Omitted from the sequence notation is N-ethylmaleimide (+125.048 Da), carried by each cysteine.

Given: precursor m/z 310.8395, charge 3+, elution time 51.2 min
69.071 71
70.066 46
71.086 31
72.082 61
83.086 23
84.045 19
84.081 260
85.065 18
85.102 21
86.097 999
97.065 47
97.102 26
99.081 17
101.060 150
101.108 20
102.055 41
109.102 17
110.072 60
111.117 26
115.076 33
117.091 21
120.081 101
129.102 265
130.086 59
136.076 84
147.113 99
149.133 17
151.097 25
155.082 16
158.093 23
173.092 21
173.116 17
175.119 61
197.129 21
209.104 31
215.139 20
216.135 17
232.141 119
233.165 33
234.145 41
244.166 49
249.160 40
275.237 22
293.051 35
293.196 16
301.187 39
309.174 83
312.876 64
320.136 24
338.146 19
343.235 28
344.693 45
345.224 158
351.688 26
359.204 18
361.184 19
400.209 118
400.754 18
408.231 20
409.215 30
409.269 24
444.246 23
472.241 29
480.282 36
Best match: LEAHFVSK (confidence 99%)
Theoretical neutral mass: 929.4971 Da | Explained intensity: 60% | Bond coverage: 6 of 7 | Protein match: Intermembrane lipid transfer protein Vps13 (Vps13, A1Z713) | Residues: 933-940 | Protein's organism: Drosophila melanogaster
Fragment assignments: immonium V at 72.082 | immonium E-H2O at 84.045 | immonium K-NH3 at 84.081 | immonium L/I at 86.097 | immonium K at 101.108 | immonium E at 102.055 | immonium H at 110.072 | immonium F at 120.081 | y1-H2O at 129.102 | y1-NH3 at 130.086 | y1 at 147.113 | internal AH at 209.104 | a2 at 215.139 | y2-H2O at 216.135 | y2 at 234.145 | y5++ at 309.174 | internal EAH-H2O at 320.136 | internal EAH at 338.146 | y6++ at 344.693 | y7-H2O++ at 400.209 | y7++ at 409.215 | y4 at 480.282

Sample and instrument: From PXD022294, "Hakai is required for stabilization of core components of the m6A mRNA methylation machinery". Species of origin: Drosophila melanogaster. The sample: strain: S2R+; material: cells; genotype: control knockdown (lacZ dsRNA). Proteolysis: trypsin. Note that the data were acquired on Q Exactive Plus with HCD fragmentation.